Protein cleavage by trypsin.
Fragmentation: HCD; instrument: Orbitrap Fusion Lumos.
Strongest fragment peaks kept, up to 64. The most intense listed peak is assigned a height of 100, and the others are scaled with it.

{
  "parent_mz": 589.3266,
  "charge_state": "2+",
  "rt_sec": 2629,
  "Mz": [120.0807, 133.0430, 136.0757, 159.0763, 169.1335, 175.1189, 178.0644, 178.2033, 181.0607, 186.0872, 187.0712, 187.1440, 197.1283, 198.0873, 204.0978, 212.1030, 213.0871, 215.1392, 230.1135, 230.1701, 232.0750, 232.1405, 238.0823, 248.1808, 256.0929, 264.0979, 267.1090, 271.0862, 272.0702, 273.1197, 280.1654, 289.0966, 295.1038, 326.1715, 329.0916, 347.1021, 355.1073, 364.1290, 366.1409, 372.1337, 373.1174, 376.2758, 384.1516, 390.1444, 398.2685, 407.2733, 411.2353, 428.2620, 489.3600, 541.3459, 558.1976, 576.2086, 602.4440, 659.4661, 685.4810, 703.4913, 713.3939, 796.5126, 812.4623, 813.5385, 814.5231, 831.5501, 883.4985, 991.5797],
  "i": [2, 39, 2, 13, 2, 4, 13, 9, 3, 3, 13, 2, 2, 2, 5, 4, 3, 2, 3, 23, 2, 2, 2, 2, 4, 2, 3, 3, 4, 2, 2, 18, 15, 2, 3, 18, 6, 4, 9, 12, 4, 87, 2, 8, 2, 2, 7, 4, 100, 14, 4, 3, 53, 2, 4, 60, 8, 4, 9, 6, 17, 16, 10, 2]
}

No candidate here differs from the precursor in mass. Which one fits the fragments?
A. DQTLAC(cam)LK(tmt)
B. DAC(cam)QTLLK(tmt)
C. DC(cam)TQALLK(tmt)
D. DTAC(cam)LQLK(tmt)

DAC(cam)QTLLK(tmt), option B. Matched b and y ion counts: 2 for A, 9 for B, 4 for C and 2 for D.

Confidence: 0.99
Fragment ions:
y1 376.2758
y2 489.3600
y3 602.4440
y4 703.4913
y5 831.5501
y6 991.5797
b2 187.0712
b3 347.1021
b5 576.2086
y4-H2O 685.4810
y5-H2O 813.5385
y5-NH3 814.5231
y5-H2O^2 407.2733
b3-H2O 329.0916
b5-H2O 558.1976
a2 159.0763
int TL-CO 187.1440
int TL-H2O 197.1283
int QT-H2O 212.1030
int TL 215.1392
int QT 230.1135
int AC(cam) 232.0750
int C(cam)Q 289.0966
int C(cam)QT-H2O 372.1337
int C(cam)QT 390.1444
immonium C(cam) 133.0430
intact tag 230.1701